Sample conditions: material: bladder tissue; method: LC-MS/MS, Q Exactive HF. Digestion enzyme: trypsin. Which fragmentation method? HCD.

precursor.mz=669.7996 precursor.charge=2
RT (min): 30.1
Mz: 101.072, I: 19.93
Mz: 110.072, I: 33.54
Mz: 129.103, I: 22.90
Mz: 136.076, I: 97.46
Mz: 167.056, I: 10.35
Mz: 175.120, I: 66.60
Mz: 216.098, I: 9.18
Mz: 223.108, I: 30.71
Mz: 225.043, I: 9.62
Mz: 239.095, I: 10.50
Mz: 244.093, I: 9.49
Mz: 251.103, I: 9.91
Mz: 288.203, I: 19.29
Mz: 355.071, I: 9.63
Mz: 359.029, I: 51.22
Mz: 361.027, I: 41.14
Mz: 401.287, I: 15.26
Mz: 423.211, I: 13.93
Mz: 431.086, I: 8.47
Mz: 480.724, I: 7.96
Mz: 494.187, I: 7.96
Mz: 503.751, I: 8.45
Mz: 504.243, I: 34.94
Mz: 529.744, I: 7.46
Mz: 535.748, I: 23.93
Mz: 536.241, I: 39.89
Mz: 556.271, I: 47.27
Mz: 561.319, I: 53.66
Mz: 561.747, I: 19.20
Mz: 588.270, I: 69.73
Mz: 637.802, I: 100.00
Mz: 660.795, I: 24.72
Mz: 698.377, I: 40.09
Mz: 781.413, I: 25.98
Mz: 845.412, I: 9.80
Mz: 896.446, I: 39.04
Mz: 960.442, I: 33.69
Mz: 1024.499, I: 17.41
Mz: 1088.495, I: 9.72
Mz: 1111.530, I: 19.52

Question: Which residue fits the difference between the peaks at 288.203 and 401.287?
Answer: The gap comes to 113.084. The residue that fits is leucine or isoleucine (L/I), residue mass 113.084.

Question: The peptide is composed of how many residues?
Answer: 10 amino acid residues.

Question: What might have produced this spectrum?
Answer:
- YSQDM[+15.9949]HC[+57.0215]LIR (0.99)

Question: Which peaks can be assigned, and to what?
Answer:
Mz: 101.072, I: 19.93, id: immonium Q
Mz: 110.072, I: 33.54, id: immonium H
Mz: 129.103, I: 22.90, id: ?
Mz: 136.076, I: 97.46, id: immonium Y
Mz: 167.056, I: 10.35, id: ?
Mz: 175.120, I: 66.60, id: y1
Mz: 216.098, I: 9.18, id: internal SQ
Mz: 223.108, I: 30.71, id: a2
Mz: 225.043, I: 9.62, id: ?
Mz: 239.095, I: 10.50, id: ?
Mz: 244.093, I: 9.49, id: internal QD
Mz: 251.103, I: 9.91, id: b2
Mz: 288.203, I: 19.29, id: y2
Mz: 355.071, I: 9.63, id: ?
Mz: 359.029, I: 51.22, id: ?
Mz: 361.027, I: 41.14, id: ?
Mz: 401.287, I: 15.26, id: y3
Mz: 423.211, I: 13.93, id: y6^2
Mz: 431.086, I: 8.47, id: ?
Mz: 480.724, I: 7.96, id: y7^2
Mz: 494.187, I: 7.96, id: b4
Mz: 503.751, I: 8.45, id: ?
Mz: 504.243, I: 34.94, id: ?
Mz: 529.744, I: 7.46, id: ?
Mz: 535.748, I: 23.93, id: y8-H2O^2
Mz: 536.241, I: 39.89, id: y8-NH3^2
Mz: 556.271, I: 47.27, id: y9-CH4SO^2
Mz: 561.319, I: 53.66, id: y4
Mz: 561.747, I: 19.20, id: ?
Mz: 588.270, I: 69.73, id: y9^2
Mz: 637.802, I: 100.00, id: p-CH4SO^2
Mz: 660.795, I: 24.72, id: p-H2O^2
Mz: 698.377, I: 40.09, id: y5
Mz: 781.413, I: 25.98, id: y6-CH4SO
Mz: 845.412, I: 9.80, id: y6
Mz: 896.446, I: 39.04, id: y7-CH4SO
Mz: 960.442, I: 33.69, id: y7
Mz: 1024.499, I: 17.41, id: y8-CH4SO
Mz: 1088.495, I: 9.72, id: y8
Mz: 1111.530, I: 19.52, id: y9-CH4SO